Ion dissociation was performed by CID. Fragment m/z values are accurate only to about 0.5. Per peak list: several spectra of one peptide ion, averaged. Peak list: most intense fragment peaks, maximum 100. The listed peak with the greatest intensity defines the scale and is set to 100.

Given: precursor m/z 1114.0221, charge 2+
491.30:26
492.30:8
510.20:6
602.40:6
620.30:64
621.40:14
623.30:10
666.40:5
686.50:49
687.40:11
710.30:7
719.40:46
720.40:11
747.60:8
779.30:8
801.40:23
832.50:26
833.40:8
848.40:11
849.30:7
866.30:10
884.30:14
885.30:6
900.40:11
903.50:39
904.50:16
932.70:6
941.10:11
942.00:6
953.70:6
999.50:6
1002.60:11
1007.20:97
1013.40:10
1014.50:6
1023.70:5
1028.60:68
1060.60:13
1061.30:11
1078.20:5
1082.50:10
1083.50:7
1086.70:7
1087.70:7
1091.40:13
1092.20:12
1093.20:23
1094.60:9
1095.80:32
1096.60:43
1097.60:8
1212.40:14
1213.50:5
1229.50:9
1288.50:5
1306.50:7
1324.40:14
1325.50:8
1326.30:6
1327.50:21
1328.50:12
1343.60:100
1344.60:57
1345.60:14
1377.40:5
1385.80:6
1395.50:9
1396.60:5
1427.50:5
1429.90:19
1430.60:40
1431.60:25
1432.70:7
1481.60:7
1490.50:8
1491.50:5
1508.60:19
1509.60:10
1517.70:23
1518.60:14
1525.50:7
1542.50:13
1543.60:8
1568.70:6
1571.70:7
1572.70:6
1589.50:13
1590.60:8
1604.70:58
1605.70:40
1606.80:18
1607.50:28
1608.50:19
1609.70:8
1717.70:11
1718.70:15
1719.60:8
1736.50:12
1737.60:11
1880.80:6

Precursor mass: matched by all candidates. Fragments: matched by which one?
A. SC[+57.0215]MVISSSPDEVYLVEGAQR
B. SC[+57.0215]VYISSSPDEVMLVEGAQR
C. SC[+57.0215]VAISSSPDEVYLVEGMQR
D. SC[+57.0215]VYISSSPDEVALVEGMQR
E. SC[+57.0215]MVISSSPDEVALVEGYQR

The answer is D, SC[+57.0215]VYISSSPDEVALVEGMQR.

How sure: almost certain
Identified fragments:
1343.60	y12
620.30	y5
1604.70	y15
1344.60	y12 M+1
719.40	y6
1096.60	b10
1605.70	y15 M+1
1430.60	y13
903.50	y8
491.30	y4
832.50	y7
1431.60	y13 M+1
1517.70	y14
1508.60	b14
904.50	y8 M+1
1718.70	b16-18
884.30	b8
1518.60	y14 M+1
1324.40	b12
621.40	y5 M+1
1717.70	y16
941.10	y17(2+)
1002.60	y9
720.40	y6 M+1
866.30	b8-18
623.30	b5
1509.60	b14 M+1
1229.50	y11-17
1395.50	b13
1097.60	b10 M+1
1719.60	b16-18 M+1
833.40	y7 M+1
779.30	b7-18
1306.50	b12-18
710.30	b6
885.30	b8 M+1
1880.80	y17
510.20	b4
602.40	y5-18
1396.60	b13 M+1